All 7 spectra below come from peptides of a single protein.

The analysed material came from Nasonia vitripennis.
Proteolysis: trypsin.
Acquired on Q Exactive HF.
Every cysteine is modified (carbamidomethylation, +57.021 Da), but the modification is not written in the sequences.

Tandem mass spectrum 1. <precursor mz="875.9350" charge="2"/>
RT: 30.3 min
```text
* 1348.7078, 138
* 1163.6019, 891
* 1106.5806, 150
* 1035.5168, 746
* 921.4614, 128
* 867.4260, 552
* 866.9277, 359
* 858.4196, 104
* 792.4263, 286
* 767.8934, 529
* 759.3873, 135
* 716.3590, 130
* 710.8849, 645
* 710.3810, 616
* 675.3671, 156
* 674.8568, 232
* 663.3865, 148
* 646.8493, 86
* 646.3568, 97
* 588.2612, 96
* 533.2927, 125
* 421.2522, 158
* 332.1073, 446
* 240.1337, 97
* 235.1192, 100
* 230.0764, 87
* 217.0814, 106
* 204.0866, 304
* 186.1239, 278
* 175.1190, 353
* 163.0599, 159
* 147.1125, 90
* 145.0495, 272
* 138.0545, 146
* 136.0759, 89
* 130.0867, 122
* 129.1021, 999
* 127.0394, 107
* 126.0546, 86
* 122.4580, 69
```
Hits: {"SEDAGKKNEELEFVR": "99%"}
Peaks accounted for: 1163.6019 y(9); 1035.5168 y(8); 710.8849 y(12)++ 13C; 710.3810 y(12)++; 867.4260 parent-NH3++; 767.8934 y(13)++; 332.1073 b(3); 866.9277 parent-H2O++; 175.1190 y(1); 792.4263 y(6); 186.1239 int(GK); 674.8568 y(11)++; 421.2522 y(3); 663.3865 y(5); 1348.7078 y(11); 759.3873 y(13)-NH3++; 716.3590 b(7); 921.4614 y(7); 217.0814 b(2); 646.3568 y(10)++; 588.2612 b(6)

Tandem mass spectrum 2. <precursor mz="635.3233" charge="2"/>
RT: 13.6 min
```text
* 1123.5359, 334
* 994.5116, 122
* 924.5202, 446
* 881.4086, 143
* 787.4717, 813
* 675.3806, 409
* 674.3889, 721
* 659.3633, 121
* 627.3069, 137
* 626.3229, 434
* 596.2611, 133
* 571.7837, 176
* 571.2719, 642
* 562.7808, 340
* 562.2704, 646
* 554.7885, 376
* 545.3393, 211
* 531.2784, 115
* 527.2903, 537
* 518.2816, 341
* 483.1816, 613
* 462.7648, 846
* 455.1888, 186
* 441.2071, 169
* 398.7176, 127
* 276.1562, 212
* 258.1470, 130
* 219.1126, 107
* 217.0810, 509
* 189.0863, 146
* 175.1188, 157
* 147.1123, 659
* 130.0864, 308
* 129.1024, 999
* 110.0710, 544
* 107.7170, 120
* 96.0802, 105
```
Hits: {"SEEHIERIEK": "99%"}
Peaks accounted for: 129.1024 y(1)-H2O; 462.7648 y(7)++; 787.4717 y(6); 674.3889 y(5); 147.1123 y(1); 562.2704 b(9)++; 483.1816 b(4); 110.0710 immonium H; 527.2903 y(8)++; 217.0810 b(2); 924.5202 y(7); 626.3229 parent-H2O++; 518.2816 y(8)-H2O++; 1123.5359 b(9); 130.0864 y(1)-NH3; 276.1562 y(2); 545.3393 y(4); 455.1888 a(4); 441.2071 b(7)++; 189.0863 a(2); 881.4086 b(7); 596.2611 b(5); 258.1470 y(2)-H2O

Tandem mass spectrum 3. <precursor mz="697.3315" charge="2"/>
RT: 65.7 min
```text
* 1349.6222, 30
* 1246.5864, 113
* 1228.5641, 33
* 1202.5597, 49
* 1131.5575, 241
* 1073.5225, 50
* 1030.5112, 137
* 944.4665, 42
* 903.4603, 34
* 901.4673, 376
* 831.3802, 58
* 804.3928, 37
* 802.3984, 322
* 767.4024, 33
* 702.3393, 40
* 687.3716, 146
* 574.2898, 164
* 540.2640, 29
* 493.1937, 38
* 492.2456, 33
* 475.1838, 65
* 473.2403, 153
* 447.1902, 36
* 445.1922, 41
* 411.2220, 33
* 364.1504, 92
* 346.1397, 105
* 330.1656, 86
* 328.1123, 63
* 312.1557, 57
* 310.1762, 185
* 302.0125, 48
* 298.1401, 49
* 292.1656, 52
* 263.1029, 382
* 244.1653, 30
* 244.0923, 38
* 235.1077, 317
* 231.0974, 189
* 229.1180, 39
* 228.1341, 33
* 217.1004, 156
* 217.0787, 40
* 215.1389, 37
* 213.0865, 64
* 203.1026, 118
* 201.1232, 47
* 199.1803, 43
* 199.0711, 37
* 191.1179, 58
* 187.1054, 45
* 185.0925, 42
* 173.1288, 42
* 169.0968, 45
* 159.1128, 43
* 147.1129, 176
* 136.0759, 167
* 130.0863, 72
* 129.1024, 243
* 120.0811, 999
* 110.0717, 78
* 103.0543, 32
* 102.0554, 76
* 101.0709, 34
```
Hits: {"FDTEVDLTYYK": "99%"}
Peaks accounted for: 120.0811 immonium F; 263.1029 b(2); 901.4673 y(7); 802.3984 y(6); 235.1077 a(2); 129.1024 y(1)-H2O; 1131.5575 y(9); 231.0974 int(TE); 310.1762 y(2); 147.1129 y(1); 136.0759 immonium Y; 574.2898 y(4); 473.2403 y(3); 687.3716 y(5); 1030.5112 y(8); 203.1026 int(TE-CO); 1246.5864 y(10); 346.1397 b(3)-H2O; 364.1504 b(3); 330.1656 int(TEV); 102.0554 immonium E; 130.0863 y(1)-NH3; 475.1838 b(4)-H2O; 213.0865 int(TE-H2O); 312.1557 int(TEV-H2O); 292.1656 y(2)-H2O; 201.1232 int(EV-CO); 445.1922 int(DTEV); 229.1180 int(EV); 493.1937 b(4); 215.1389 int(LT); 1228.5641 y(10)-H2O

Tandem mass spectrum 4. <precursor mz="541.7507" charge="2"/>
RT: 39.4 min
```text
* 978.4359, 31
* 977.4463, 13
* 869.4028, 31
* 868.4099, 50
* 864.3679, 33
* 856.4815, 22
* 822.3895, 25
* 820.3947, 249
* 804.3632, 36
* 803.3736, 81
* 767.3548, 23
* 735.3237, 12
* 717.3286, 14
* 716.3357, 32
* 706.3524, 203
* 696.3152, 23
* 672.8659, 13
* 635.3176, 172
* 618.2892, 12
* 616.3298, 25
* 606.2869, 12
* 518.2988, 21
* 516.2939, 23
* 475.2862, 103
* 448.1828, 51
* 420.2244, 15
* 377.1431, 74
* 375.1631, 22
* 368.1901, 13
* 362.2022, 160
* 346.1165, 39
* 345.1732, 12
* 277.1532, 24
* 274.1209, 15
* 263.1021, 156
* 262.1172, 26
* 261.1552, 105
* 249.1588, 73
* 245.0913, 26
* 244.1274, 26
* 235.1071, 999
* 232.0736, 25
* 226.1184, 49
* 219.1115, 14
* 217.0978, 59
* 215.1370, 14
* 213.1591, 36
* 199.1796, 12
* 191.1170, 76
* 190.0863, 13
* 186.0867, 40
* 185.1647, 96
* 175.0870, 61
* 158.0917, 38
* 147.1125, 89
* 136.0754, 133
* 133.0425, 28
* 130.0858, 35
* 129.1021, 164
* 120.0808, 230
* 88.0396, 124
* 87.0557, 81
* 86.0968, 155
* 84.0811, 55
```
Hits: {"DFNACLTNK": "99%"}
Peaks accounted for: 235.1071 a(2); 820.3947 y(7); 120.0808 immonium F; 706.3524 y(6); 635.3176 y(5); 129.1021 y(1)-H2O; 362.2022 y(3); 263.1021 b(2); 86.0968 immonium L/I; 88.0396 a(1); 261.1552 y(2); 475.2862 y(4); 147.1125 y(1); 87.0557 immonium N; 803.3736 y(7)-NH3; 377.1431 b(3); 84.0811 immonium K-NH3; 448.1828 b(4); 186.0867 int(NA); 346.1165 int(NAC); 158.0917 int(NA-CO); 130.0858 y(1)-NH3; 133.0425 immonium C(cam); 245.0913 b(2)-H2O; 244.1274 y(2)-NH3; 262.1172 int(FN); 232.0736 int(AC); 274.1209 int(CL); 215.1370 int(LT); 618.2892 y(5)-NH3; 345.1732 y(3)-NH3

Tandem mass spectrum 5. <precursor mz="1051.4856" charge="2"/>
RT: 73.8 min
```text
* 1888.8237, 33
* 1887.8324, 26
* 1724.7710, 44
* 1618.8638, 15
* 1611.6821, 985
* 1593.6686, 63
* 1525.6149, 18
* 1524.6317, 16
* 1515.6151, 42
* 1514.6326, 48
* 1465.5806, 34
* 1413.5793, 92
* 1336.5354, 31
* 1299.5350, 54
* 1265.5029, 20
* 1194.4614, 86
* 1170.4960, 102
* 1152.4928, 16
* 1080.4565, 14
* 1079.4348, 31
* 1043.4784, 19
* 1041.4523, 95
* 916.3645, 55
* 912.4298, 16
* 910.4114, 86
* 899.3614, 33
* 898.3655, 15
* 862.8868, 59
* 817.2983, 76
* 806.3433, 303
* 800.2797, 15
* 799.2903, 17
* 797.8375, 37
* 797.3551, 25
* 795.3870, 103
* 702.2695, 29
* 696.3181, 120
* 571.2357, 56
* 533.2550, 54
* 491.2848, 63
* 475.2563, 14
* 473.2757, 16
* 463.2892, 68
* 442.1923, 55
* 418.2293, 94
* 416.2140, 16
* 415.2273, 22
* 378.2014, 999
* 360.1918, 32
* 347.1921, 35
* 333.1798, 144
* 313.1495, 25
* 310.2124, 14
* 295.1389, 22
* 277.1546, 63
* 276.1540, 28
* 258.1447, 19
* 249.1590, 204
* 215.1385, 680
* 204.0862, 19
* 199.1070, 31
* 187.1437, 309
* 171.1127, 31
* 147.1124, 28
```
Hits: {"TIYIPTNEEMDVYDAAEK": "99%"}
Peaks accounted for: 378.2014 b(3); 1611.6821 y(14); 215.1385 b(2); 187.1437 a(2); 806.3433 y(14)++; 249.1590 int(IY-CO); 696.3181 y(6); 795.3870 y(7); 1170.4960 y(10); 1041.4523 y(9); 418.2293 y(4); 1413.5793 y(12); 910.4114 y(8); 463.2892 a(4); 277.1546 int(IY); 491.2848 b(4); 1593.6686 y(14)-H2O; 862.8868 y(15)++; 571.2357 int(PTNEE); 442.1923 int(PTNE); 1299.5350 y(11); 533.2550 y(5); 1514.6326 y(13); 1724.7710 y(15); 797.8375 y(14)-NH3++; 347.1921 y(3); 1888.8237 y(16) 13C; 360.1918 b(3)-H2O; 199.1070 int(PT); 171.1127 int(PT-CO); 702.2695 int(PTNEEM); 147.1124 y(1); 276.1540 y(2); 1887.8324 y(16); 313.1495 int(PTN); 295.1389 int(PTN-H2O); 258.1447 y(2)-H2O; 1152.4928 y(10)-H2O; 473.2757 b(4)-H2O; 475.2563 int(YIPT)

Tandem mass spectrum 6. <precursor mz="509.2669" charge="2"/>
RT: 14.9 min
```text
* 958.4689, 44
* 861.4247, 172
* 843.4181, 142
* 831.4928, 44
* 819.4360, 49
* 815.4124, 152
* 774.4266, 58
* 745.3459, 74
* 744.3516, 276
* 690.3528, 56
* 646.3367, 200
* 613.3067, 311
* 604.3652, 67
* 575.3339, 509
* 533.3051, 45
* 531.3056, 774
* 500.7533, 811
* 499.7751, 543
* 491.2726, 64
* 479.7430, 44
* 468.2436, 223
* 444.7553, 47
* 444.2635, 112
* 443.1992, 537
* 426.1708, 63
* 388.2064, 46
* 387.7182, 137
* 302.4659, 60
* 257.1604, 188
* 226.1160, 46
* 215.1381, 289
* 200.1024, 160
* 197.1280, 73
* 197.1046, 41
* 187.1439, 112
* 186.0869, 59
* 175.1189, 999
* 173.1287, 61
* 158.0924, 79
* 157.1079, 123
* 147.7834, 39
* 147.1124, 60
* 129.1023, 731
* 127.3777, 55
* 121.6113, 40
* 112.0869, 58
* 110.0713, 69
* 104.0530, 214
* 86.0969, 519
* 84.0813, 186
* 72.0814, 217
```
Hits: {"RGNDAVMVR": "99%"}
Peaks accounted for: 175.1189 y(1); 500.7533 parent-NH3++; 443.1992 b(4); 575.3339 y(5); 613.3067 b(6); 744.3516 b(7); 72.0814 immonium V; 104.0530 immonium M; 257.1604 y(2)-NH3; 861.4247 y(8); 843.4181 b(8); 157.1079 y(1)-H2O; 158.0924 y(1)-NH3; 426.1708 b(4)-NH3; 112.0869 immonium R-NH3; 690.3528 y(6); 388.2064 y(3)-NH3; 197.1046 b(2)-NH3

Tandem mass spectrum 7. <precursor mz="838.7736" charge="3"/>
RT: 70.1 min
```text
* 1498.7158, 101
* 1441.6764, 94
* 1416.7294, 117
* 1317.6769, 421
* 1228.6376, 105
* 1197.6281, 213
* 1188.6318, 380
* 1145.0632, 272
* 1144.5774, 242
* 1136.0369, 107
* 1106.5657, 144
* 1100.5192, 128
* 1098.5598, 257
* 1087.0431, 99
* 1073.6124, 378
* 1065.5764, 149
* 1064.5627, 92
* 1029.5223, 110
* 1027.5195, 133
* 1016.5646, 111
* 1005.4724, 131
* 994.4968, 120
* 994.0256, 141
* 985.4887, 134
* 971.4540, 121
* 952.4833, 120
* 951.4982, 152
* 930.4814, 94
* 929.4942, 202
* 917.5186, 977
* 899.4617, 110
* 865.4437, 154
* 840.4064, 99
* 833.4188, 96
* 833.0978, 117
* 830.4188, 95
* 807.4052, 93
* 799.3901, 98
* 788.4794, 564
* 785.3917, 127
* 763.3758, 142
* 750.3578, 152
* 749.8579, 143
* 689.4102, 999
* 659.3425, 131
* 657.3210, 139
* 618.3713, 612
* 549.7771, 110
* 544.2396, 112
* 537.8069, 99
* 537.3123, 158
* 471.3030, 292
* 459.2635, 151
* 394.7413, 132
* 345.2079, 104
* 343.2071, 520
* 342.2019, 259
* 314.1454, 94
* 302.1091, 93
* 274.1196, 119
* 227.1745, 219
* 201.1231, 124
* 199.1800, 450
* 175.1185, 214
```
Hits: {"ILDWEKNQAVEDGVEVAFKPAR": "99%"}
Peaks accounted for: 689.4102 y(6); 917.5186 y(8); 618.3713 y(5); 788.4794 y(7); 343.2071 y(3); 199.1800 a(2); 1317.6769 y(12); 1188.6318 y(11); 1073.6124 y(10); 471.3030 y(4); 342.2019 b(3); 1098.5598 b(9); 1144.5774 y(20)++; 227.1745 b(2); 175.1185 y(1); 1197.6281 b(10); 929.4942 y(17)++; 537.3123 y(10)++; 865.4437 y(16)++; 750.3578 b(13)++ 13C; 459.2635 y(8)++; 749.8579 b(13)++; 763.3758 y(20)+++; 994.0256 y(18)++; 657.3210 b(5); 985.4887 y(18)-NH3++; 1027.5195 b(8); 394.7413 y(7)++; 659.3425 y(12)++; 1416.7294 y(13); 833.0978 parent-NH3+++; 544.2396 int(LDWE); 899.4617 b(7); 549.7771 b(9)++; 1136.0369 y(20)-NH3++; 345.2079 y(6)++; 1498.7158 b(13); 1087.0431 y(19)++; 799.3901 b(14)++; 1441.6764 b(12); 314.1454 int(NQA)

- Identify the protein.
  Cytoplasmic aconitate hydratase (A0A7M7TAC9).

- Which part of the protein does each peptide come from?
  ILDWEKNQAVEDGVEVAFKPAR (64-85), SEDAGKKNEELEFVR (138-152), SEEHIERIEK (329-338), DFNACLTNK (391-399), RGNDAVMVR (716-724), TIYIPTNEEMDVYDAAEK (744-761), FDTEVDLTYYK (868-878).

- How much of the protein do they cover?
  Out of 891 residues, 94; that is 11%.